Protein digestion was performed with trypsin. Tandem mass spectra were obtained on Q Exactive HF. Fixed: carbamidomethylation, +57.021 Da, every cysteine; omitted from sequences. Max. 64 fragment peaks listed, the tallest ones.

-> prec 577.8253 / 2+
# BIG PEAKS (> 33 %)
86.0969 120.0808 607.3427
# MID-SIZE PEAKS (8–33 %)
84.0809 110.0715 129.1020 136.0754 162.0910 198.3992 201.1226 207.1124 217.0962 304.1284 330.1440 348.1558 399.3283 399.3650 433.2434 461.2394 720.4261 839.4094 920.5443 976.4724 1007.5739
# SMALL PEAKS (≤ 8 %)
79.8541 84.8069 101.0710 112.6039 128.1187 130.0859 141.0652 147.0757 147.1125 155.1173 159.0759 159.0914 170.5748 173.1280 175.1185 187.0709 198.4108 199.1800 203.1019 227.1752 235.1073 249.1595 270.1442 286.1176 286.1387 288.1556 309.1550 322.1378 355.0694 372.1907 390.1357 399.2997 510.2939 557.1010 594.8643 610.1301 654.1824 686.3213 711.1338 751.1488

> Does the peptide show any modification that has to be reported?
No modifications to list.

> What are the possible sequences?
{"FSSLIPSYIK": "99%"}

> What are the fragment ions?
- imm(K-NH3), 84.08
- imm(L/I), 86.10
- imm(F), 120.08
- y1-H2O, 129.10
- y1-NH3, 130.09
- imm(Y), 136.08
- y1, 147.11
- internal-SL-CO, 173.13
- internal-LI-CO, 199.18
- internal-SL, 201.12
- a2, 207.11
- b2-H2O, 217.10
- internal-LI, 227.18
- b2, 235.11
- internal-SSL-H2O, 270.14
- internal-SSL, 288.16
- b3-H2O, 304.13
- b3, 322.14
- internal-PSY-H2O, 330.14
- internal-PSY, 348.16
- internal-IPSY, 461.24
- y4, 510.29
- y5, 607.34
- y6, 720.43
- y8, 920.54
- y9, 1007.57

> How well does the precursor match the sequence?
Against the calculated m/z of 577.8264, the error is -2.0 ppm.

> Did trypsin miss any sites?
Count: 0.

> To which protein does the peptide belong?
Rab6, putative (A0A3Q0KTX8), residues 75 to 84; number of other genes with the same peptide: 1.